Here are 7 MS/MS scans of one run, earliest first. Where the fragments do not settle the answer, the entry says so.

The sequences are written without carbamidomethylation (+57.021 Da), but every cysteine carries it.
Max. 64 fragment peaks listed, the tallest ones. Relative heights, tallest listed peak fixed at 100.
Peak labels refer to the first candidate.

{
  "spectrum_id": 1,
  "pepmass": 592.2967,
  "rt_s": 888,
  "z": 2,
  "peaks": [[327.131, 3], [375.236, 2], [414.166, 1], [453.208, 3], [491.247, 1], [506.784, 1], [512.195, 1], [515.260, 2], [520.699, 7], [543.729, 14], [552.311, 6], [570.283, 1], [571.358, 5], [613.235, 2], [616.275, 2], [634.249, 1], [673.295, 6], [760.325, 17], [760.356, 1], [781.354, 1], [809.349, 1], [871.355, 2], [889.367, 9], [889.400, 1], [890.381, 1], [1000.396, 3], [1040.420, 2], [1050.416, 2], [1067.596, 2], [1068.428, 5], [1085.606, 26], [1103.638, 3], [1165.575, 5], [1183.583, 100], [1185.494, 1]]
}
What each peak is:
1183.583 → precursor
571.358 → y(5)
453.208 → b(8)-17^2+
515.260 → b(5)-98
613.235 → b(5)
375.236 → y(3)
809.349 → b(7)
491.247 → y(8)^2+
Best hit: TTSRS(+79.97)PVLSR
Confidence: 0.70
Also possible: TTS(+79.97)RSPVLSR, 0.15
Same sequence; the site is what is uncertain.
Observed mass: 1182.579 Da

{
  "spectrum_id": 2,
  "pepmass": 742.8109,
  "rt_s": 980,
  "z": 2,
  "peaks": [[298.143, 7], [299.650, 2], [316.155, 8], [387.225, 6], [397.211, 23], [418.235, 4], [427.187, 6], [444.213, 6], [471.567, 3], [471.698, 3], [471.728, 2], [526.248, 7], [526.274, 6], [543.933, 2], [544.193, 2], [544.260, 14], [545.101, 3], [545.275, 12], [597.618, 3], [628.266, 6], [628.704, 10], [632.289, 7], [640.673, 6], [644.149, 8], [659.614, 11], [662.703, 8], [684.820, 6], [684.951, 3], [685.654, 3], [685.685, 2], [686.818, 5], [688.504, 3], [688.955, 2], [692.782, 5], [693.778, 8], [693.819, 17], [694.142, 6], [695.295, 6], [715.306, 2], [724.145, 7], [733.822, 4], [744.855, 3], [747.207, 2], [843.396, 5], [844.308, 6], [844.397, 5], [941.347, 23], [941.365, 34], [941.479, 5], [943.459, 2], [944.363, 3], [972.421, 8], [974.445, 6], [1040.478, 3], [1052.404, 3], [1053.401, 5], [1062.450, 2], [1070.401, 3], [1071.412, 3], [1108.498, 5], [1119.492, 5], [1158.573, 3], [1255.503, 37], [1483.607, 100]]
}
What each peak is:
941.365 → y(8)
397.211 → b(4)-18
693.819 → precursor-98^2+
544.260 → b(5)
316.155 → b(3)
972.421 → y(9)-98
526.248 → b(5)-18
298.143 → b(3)-18
844.308 → y(7)
1052.404 → y(9)-18
1071.412 → y(9) isotope
1070.401 → y(9)
Best hit: VESVEPSENEAS(+79.97)K
Confidence: 0.60
Also possible: VESVEPS(+79.97)ENEASK, 0.25
Same sequence; the site is what is uncertain.
Observed mass: 1483.607 Da

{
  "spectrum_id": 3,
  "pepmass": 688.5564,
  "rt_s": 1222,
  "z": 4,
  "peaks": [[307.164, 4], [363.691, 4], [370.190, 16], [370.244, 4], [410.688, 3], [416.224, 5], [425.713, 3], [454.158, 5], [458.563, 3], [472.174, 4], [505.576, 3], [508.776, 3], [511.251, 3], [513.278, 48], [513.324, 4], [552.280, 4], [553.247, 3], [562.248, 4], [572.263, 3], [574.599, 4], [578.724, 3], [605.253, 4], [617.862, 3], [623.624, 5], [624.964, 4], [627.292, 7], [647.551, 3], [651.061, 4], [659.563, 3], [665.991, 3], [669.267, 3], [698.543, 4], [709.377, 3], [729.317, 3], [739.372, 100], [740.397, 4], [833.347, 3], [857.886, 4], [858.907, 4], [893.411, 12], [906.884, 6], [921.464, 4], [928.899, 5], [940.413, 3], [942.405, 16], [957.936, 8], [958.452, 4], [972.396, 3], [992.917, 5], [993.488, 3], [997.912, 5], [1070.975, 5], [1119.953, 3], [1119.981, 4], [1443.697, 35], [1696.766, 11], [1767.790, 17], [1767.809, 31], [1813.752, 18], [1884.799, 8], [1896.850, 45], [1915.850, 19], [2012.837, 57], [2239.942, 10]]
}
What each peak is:
739.372 → y(7)
2012.837 → b(19)
513.278 → y(5)
1443.697 → b(14)
370.190 → y(7)^2+
942.405 → b(18)^2+
893.411 → b(18)-98^2+
957.936 → b(19)-98^2+
906.884 → b(17)^2+
1070.975 → b(21)-98^2+
997.912 → b(19)-18^2+
416.224 → y(4)
307.164 → b(8)^3+
552.280 → b(10)^2+
857.886 → b(17)-98^2+
1119.981 → b(21)^2+
562.248 → y(11)-98^2+
425.713 → y(8)-18^2+
508.776 → b(9)^2+
Best hit: RREEGPPPPSPDGASS(+79.97)DAEPEPPSGR
Confidence: 0.55
Also possible: RREEGPPPPSPDGAS(+79.97)SDAEPEPPSGR, 0.30
Same sequence; the site is what is uncertain.
Observed mass: 2750.196 Da

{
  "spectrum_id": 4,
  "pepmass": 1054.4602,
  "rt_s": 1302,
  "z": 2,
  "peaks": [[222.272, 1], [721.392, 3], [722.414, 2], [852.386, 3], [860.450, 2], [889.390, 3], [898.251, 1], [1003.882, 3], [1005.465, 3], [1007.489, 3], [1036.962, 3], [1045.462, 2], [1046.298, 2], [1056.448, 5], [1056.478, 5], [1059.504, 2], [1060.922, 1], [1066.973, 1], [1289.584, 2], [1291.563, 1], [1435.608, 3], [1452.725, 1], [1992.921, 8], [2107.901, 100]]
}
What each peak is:
2107.901 → precursor
1435.608 → y(15)
1005.465 → precursor-98^2+
721.392 → y(7)
1045.462 → precursor-18^2+
1291.563 → y(13)
Best hit: AGSSPCLGSSSAASS(+79.97)PPPPASR
Confidence: 0.40
Also possible: AGSSPCLGSSSAAS(+79.97)SPPPPASR, 0.10; AGSSPCLGSSS(+79.97)AASSPPPPASR, 0.05
Same sequence; the site is what is uncertain.
Observed mass: 2106.906 Da

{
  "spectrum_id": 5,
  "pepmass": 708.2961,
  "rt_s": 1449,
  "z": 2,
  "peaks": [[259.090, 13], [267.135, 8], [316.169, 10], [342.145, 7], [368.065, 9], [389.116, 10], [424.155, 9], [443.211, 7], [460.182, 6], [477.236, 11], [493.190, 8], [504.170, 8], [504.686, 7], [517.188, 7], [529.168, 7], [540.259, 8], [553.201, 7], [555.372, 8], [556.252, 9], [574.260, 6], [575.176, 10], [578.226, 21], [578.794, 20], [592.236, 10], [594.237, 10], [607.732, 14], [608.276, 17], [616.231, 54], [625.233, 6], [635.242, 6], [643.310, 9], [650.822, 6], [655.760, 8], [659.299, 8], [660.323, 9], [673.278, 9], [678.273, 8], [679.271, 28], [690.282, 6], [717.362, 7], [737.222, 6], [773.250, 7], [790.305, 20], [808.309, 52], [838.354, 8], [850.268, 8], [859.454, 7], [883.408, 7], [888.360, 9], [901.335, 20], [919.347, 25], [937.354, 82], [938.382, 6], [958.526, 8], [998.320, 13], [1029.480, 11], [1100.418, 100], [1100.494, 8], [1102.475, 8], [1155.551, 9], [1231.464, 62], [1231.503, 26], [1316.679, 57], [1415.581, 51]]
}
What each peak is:
1100.418 → y(8)
937.354 → y(7)
1231.464 → y(9)
616.231 → y(9)^2+
808.309 → y(6)
1415.581 → precursor
679.271 → y(5)
919.347 → y(7)-18
578.226 → y(4)
790.305 → y(6)-18
608.276 → b(5)
316.169 → b(3)
575.176 → internal ETTY(+79.97)
424.155 → internal MYE
659.299 → precursor-98^2+
838.354 → b(7)
553.201 → internal MYEE
460.182 → y(7)-18^2+
Best hit: AIMYEETTY(+79.97)SK
Confidence: 0.99
Share of listed intensity explained: 55% | Observed mass: 1414.578 Da

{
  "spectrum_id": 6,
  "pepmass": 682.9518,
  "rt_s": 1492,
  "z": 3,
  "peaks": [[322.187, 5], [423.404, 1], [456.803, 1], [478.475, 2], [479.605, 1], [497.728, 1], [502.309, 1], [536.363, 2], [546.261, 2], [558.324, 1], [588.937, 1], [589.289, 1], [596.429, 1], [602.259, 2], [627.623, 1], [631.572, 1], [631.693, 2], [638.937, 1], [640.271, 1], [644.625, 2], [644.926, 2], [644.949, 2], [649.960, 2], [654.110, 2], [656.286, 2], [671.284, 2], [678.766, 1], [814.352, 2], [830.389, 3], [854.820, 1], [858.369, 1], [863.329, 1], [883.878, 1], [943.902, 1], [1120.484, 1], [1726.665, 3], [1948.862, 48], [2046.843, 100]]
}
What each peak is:
2046.843 → precursor
322.187 → y(2)
830.389 → y(6)
863.329 → b(13)^2+
854.820 → b(13)-17^2+
858.369 → y(12)^2+
Best hit: SDEFRPQNY(+79.97)HQQDFR
Confidence: 0.55
Observed mass: 2045.834 Da

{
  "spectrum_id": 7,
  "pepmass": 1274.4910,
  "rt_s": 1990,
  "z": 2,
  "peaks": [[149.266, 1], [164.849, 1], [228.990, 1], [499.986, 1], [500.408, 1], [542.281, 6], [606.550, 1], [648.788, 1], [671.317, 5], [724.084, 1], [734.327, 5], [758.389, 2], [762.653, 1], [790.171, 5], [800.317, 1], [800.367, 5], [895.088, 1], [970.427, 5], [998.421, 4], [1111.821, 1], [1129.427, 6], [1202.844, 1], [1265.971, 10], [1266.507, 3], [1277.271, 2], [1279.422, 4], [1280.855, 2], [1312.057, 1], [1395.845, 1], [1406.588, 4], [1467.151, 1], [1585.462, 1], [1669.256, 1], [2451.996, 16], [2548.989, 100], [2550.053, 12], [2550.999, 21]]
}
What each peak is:
1265.971 → precursor-17^2+
542.281 → b(5)
671.317 → b(6)
734.327 → y(6)
800.367 → b(7)
998.421 → b(9)-98
Best hit: LADLEEES(+79.97)ESWDNSEAEEEEK
Confidence: 0.35
Also possible: LADLEEESESWDNS(+79.97)EAEEEEK, 0.30; LADLEEESES(+79.97)WDNSEAEEEEK, 0.20
Same sequence; the site is what is uncertain.
Observed mass: 2546.967 Da

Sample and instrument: This one is from Homo sapiens. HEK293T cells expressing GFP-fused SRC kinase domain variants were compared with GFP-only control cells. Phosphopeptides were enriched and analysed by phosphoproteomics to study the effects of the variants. Sample details: strain: HEK293T; material: cell lysate; extract: TiO2 phosphopeptide enrichment. Protease: trypsin.